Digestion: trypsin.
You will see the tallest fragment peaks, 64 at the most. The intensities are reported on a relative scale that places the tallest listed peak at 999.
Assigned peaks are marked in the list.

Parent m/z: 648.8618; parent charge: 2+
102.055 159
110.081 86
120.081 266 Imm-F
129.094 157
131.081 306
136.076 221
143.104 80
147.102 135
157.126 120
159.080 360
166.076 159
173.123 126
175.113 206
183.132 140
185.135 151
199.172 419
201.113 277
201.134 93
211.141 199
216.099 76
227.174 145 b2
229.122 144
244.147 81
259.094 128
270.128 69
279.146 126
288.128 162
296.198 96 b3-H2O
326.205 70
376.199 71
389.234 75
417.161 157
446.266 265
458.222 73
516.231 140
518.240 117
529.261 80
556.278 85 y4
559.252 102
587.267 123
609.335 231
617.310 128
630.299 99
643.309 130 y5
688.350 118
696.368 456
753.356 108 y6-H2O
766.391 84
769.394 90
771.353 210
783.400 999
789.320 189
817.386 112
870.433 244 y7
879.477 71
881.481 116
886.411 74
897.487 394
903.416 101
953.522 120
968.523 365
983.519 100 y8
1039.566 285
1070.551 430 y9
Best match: LLSLVQSDFFK
Estimated confidence: 95%
Calculated monoisotopic mass: 1295.7125 Da | Peptide ends: one end was not made by the enzyme